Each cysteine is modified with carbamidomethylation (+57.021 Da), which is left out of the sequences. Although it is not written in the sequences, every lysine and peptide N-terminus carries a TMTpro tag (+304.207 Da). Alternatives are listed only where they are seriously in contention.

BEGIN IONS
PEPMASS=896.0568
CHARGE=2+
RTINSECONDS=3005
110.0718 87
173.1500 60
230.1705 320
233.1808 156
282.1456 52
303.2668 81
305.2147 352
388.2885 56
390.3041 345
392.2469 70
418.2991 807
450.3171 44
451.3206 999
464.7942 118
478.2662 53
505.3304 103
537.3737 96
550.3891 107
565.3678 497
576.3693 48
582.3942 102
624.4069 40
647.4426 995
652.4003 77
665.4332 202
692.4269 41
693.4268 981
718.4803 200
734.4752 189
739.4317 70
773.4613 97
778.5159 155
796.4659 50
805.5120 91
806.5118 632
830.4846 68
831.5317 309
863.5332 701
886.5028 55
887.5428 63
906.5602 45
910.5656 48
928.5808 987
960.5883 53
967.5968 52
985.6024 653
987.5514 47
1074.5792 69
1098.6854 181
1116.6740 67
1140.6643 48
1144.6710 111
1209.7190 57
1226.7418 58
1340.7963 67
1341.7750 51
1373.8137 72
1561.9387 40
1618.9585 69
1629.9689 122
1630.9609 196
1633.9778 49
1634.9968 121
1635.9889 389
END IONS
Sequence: LFQLGPPSPVK
Reliability: confident
Not ruled out: n/a
Formula: C73[13C]14H141N15[15N]4O20
Precursor error: +2.2 ppm
Explained intensity: 76%
Cleavages seen: 10 of 10
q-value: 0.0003
Annotated peaks: 451.3206 -> y1, 550.3891 -> y2, 647.4426 -> y3, 734.4752 -> y4, 831.5317 -> y5, 928.5808 -> y6, 464.7942 -> y6++, 985.6024 -> y7, 1098.6854 -> y8, 1226.7418 -> y9, 1373.8137 -> y10, 418.2991 -> b1, 565.3678 -> b2, 693.4268 -> b3, 806.5118 -> b4, 863.5332 -> b5, 960.5883 -> b6, 1144.6710 -> b8, 1340.7963 -> b10, 910.5656 -> y6-H2O, 967.5968 -> y7-H2O, 1209.7190 -> y9-NH3, 390.3041 -> a1, 537.3737 -> a2, 665.4332 -> a3, 778.5159 -> a4, 1116.6740 -> a8, 887.5428 -> p-NH3++, 282.1456 -> int PPS, 478.2662 -> int PPSPV, 305.2147 -> tag ion

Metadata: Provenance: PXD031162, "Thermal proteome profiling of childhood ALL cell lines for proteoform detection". Biological source: Homo sapiens. Thermal proteome profiling of 20 childhood B cell precursor acute lymphoblastic leukemia cell lines was used to detect functional proteoform groups from peptide melting curves and to link proteoform thermal stability to drug sensitivity. Each TMTpro 16-plex set combines eight heating temperatures (41–63 °C) of two cell lines and was deeply fractionated by HiRIEF before LC-MS/MS. Sample details: material: cells; health: childhood B cell precursor acute lymphoblastic leukemia; extract: soluble protein after heat treatment; fraction: 57. Digestion was done with trypsin. Tandem mass spectra were obtained on Q Exactive HF by means of HCD fragmentation.